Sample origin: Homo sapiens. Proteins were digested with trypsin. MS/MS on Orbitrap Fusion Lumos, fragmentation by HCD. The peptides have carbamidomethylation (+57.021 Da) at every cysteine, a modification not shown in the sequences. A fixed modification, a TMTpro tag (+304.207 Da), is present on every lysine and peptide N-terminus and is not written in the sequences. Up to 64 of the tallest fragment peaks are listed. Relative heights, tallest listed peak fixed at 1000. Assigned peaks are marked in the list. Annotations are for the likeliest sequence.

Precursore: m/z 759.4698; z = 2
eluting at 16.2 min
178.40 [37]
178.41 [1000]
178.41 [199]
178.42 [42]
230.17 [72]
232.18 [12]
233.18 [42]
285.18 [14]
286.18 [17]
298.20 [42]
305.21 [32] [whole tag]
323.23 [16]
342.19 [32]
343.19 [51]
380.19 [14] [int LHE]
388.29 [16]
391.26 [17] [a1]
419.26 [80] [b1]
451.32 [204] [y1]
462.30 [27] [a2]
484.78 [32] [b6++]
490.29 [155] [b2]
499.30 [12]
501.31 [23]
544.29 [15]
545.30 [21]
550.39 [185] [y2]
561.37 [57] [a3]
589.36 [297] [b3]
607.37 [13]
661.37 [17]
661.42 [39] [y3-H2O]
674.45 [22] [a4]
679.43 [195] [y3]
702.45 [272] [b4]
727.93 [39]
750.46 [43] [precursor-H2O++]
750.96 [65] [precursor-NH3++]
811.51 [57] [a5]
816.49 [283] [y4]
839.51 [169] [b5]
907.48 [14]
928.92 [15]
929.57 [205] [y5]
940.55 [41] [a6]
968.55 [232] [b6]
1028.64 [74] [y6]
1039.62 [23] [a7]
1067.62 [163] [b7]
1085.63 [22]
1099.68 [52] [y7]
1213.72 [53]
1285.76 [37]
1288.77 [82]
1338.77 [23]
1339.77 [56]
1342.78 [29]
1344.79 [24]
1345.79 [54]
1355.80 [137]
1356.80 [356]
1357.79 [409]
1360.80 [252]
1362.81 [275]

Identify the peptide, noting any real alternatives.
  NAVLHEVK: 0.99

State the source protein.
Alpha-ketoglutarate-dependent dioxygenase FTO (FTO, Q9C0B1), residues 415 to 422.

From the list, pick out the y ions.
y1, y2, y3, y4, y5, y6 and y7.

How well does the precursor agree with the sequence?
Error in ppm: +1.8 (calculated m/z 759.4684).